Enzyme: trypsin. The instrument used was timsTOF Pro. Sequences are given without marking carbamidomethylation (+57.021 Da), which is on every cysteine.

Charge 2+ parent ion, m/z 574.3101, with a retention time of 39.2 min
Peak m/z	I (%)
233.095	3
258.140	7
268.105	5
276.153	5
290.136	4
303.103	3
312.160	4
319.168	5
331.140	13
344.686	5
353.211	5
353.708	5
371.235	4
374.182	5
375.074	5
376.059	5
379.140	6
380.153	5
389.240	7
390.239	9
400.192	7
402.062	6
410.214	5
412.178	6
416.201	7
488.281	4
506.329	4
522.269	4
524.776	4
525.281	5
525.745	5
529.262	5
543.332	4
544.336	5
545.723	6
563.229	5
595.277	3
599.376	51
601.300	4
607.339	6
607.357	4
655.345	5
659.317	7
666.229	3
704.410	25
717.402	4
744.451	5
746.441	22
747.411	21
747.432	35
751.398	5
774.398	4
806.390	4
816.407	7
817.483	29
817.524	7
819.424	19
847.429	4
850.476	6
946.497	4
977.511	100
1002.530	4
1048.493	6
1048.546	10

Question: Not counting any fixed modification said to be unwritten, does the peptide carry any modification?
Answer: No.

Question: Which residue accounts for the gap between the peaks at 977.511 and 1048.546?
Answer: The two peaks differ by 71.035; this matches alanine (A), residue mass 71.037.

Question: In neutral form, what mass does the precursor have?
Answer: Neutral mass: 1146.606 Da; formula: (m/z − 1.00728) × 2.

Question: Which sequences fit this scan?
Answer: VACAFPILEK [99%]

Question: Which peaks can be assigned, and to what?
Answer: y8 = 977.511, y5 = 599.376, y7 = 817.483, y6 = 746.441, b3 = 331.140, y9 = 1048.546, y2-H2O = 258.140, y3 = 389.240, CAF internal = 379.140, y2 = 276.153, y3-H2O = 371.235, y9^2 = 524.776

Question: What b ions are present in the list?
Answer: b3.

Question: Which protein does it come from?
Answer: UDP-N-acetylglucosamine--N-acetylmuramyl-(pentapeptide) pyrophosphoryl-undecaprenol N-acetylglucosamine transferase (murG, B8H091), residues 140 to 149.